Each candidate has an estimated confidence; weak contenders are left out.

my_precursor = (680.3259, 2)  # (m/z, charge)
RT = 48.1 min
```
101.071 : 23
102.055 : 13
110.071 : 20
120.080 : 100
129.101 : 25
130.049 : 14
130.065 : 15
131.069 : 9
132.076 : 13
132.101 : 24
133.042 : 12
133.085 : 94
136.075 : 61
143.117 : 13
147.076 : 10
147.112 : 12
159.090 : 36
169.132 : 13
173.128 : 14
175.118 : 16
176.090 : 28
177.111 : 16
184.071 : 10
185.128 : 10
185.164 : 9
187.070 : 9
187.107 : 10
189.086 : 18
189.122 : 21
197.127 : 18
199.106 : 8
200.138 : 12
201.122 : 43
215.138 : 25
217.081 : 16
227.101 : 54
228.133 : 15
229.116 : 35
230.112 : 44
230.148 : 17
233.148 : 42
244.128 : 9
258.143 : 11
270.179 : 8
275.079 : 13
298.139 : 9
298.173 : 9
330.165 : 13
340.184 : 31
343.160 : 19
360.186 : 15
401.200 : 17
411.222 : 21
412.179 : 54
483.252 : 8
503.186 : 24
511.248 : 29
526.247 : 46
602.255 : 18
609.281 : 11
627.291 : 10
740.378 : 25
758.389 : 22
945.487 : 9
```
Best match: DLNC[Carbamidomethyl]VPEIADTL
Chance of being right: 0.99
Close rivals: -
Modified residues: carbamidomethylation on C4; Calculated monoisotopic mass: 1358.6388 Da; Backbone bonds with an ion: 6 of 11; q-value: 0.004; From protein: Protein arginine N-methyltransferase 5 (PRMT5, O14744); Organism: Homo sapiens; Order not fixed by the main ion series: D1-L2, P6-D10
Explained peaks:
```
101.071 : 23 <n/a>
102.055 : 13 <E immonium>
110.071 : 20 <n/a>
120.080 : 100 <n/a>
129.101 : 25 <n/a>
130.049 : 14 <n/a>
130.065 : 15 <n/a>
131.069 : 9 <n/a>
132.076 : 13 <n/a>
132.101 : 24 <y1+>
133.042 : 12 <C(cam) immonium>
133.085 : 94 <n/a>
136.075 : 61 <n/a>
143.117 : 13 <n/a>
147.076 : 10 <n/a>
147.112 : 12 <n/a>
159.090 : 36 <n/a>
169.132 : 13 <n/a>
173.128 : 14 <n/a>
175.118 : 16 <n/a>
176.090 : 28 <n/a>
177.111 : 16 <n/a>
184.071 : 10 <n/a>
185.128 : 10 <n/a>
185.164 : 9 <n/a>
187.070 : 9 <n/a>
187.107 : 10 <n/a>
189.086 : 18 <n/a>
189.122 : 21 <n/a>
197.127 : 18 <n/a>
199.106 : 8 <n/a>
200.138 : 12 <n/a>
201.122 : 43 <a2+>
215.138 : 25 <y2-H2O+>
217.081 : 16 <n/a>
227.101 : 54 <n/a>
228.133 : 15 <n/a>
229.116 : 35 <b2+>
230.112 : 44 <n/a>
230.148 : 17 <n/a>
233.148 : 42 <y2+>
244.128 : 9 <n/a>
258.143 : 11 <n/a>
270.179 : 8 <n/a>
275.079 : 13 <n/a>
298.139 : 9 <n/a>
298.173 : 9 <n/a>
330.165 : 13 <y3-H2O+>
340.184 : 31 <internal PEI>
343.160 : 19 <b3+>
360.186 : 15 <n/a>
401.200 : 17 <y4-H2O+>
411.222 : 21 <internal PEIA>
412.179 : 54 <n/a>
483.252 : 8 <n/a>
503.186 : 24 <b4+>
511.248 : 29 <n/a>
526.247 : 46 <internal PEIAD>
602.255 : 18 <b5+>
609.281 : 11 <n/a>
627.291 : 10 <internal PEIADT>
740.378 : 25 <y7-H2O+>
758.389 : 22 <y7+>
945.487 : 9 <n/a>
```

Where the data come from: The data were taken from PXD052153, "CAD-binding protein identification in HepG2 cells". Sample species: Homo sapiens. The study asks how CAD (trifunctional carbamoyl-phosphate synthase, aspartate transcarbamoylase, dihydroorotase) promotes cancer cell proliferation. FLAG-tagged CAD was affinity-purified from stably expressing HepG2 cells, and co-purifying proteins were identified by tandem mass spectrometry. Recorded for this sample: strain: HepG2; material: cell lysate; genotype: stable expression of FLAG-tagged CAD; treatment: pull-down with bait FLAG-CAD; extract: anti-FLAG M2 affinity purification, on-bead tryptic digest. The digestion used trypsin. Fragmentation by HCD; spectra measured on Q Exactive.